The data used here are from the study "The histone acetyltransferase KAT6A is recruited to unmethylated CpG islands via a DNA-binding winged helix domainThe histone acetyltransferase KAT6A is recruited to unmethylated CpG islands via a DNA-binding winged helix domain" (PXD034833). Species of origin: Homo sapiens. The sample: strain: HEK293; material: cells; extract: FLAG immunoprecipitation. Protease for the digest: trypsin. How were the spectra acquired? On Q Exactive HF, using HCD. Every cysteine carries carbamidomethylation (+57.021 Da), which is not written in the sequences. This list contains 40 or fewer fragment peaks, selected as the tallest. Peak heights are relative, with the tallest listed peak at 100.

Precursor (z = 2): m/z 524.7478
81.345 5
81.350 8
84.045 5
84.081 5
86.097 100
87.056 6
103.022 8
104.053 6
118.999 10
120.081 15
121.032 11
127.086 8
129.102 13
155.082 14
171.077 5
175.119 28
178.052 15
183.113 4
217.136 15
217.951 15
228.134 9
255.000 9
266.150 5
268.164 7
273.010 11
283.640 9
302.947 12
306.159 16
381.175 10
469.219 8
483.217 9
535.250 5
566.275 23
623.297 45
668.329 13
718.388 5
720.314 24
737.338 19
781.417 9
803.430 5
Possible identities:
  (pyro)-QSLNGPYMR | confident
PTMs: cyclisation to pyroglutamate on the N-terminus
Formula: C45H69N13O14S
Source protein: Histone acetyltransferase KAT6A (KAT6A, Q92794)
Observed mass: 1047.481 Da
Fragment matches:
m/z 84.045: a1
m/z 86.097: imm L/I
m/z 87.056: imm N
m/z 104.053: imm M
m/z 127.086: int GP-CO
m/z 155.082: int GP
m/z 171.077: a2
m/z 175.119: y1
m/z 228.134: int LN
m/z 283.640: y4++
m/z 306.159: y2
m/z 469.219: y3
m/z 483.217: b5
m/z 566.275: y4
m/z 623.297: y5
m/z 720.314: y6-NH3
m/z 737.338: y6